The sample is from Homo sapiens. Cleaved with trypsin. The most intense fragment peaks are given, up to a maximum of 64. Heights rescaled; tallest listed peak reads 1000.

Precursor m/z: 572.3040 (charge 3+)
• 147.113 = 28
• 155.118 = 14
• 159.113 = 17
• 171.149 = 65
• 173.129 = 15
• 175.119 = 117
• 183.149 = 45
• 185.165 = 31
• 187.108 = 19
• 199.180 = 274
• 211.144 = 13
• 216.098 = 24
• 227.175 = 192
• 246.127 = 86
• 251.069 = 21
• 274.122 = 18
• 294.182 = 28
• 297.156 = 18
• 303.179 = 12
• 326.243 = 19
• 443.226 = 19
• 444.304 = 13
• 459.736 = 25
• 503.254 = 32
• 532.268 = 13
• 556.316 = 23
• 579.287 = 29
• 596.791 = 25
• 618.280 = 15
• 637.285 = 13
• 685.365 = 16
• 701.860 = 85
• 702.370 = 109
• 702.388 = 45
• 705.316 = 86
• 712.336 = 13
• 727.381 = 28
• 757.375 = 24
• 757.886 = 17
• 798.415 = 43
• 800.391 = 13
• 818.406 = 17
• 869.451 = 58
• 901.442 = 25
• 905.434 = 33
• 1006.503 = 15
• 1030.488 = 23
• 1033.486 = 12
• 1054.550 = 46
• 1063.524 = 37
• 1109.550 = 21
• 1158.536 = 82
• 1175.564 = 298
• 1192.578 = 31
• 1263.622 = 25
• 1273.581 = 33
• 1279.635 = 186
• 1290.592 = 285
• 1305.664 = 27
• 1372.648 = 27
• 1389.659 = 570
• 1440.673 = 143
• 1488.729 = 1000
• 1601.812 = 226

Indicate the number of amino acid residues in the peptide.
14 amino acid residues.

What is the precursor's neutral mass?
Using (m/z − 1.00728) × 3, the mass is 1713.890 Da.

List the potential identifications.
LLVVDQETDEELRR, probability 99%

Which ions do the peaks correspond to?
y12 at 1488.729, y11 at 1389.659, y9 at 1175.564, y10 at 1290.592, a2 at 199.180, y13 at 1601.812, b2 at 227.175, y1 at 175.119, y9-NH3 at 1158.536, y5 at 702.388, y9-H2O²⁺ at 579.287, y7-NH3 at 901.442, y7²⁺ at 459.736, y4-NH3 at 556.316, y8-NH3 at 1030.488, b3 at 326.243, y5-NH3 at 685.365, y3 at 444.304, y10-NH3²⁺ at 637.285, y6-NH3 at 800.391
Likely co-fragmented peptide: QISNLQQSISDAEQR, 3+, precursor 572.96. Ions: y2 at 303.179, b4 at 443.226, y4 at 503.254, y5 at 618.280, y6 at 705.316, y8 at 905.434, y9 at 1033.486